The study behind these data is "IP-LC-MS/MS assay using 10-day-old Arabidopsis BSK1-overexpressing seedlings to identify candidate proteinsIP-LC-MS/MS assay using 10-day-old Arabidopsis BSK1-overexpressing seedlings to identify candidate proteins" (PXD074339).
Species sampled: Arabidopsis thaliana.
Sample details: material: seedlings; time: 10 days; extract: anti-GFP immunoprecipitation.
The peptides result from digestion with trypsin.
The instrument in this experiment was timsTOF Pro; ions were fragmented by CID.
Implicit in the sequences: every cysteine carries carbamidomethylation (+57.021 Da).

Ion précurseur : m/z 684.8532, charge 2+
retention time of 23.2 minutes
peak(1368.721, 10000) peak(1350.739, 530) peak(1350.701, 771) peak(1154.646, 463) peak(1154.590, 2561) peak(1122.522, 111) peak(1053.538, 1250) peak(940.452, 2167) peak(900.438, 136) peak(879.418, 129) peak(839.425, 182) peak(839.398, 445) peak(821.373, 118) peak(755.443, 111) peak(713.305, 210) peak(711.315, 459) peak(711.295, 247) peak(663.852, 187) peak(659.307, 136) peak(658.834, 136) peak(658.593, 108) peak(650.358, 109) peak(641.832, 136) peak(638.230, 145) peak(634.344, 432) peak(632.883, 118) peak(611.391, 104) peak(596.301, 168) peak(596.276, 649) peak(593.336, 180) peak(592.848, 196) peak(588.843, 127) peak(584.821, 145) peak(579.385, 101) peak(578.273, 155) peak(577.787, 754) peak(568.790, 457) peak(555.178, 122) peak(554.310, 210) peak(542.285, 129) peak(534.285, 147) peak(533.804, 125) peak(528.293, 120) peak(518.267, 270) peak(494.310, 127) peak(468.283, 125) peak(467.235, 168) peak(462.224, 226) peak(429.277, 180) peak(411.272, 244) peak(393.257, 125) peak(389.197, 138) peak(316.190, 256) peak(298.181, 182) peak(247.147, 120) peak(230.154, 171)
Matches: {"TLTLTKDEYER": "99%"}
Monoisotopic mass: 1367.6933 Da | Precursor error: -1.0 ppm | Explained intensity: 75% | Cleavages seen: 8 of 10 | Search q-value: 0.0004 | Measured neutral mass: 1367.692 Da | Order not fixed by the main ion series: Y9-R11
Fragment matches:
* 298.181 = b3-H2O
* 316.190 = b3
* 411.272 = b4-H2O
* 429.277 = b4
* 462.224 = y7-NH3++
* 467.235 = y3
* 518.267 = y8-H2O++
* 568.790 = y9-H2O++
* 577.787 = y9++
* 578.273 = y4-H2O
* 596.276 = y4
* 634.344 = y10++
* 711.295 = y5
* 755.443 = b7-H2O
* 839.398 = y6
* 940.452 = y7
* 1053.538 = y8
* 1154.590 = y9
* 1368.721 = precursor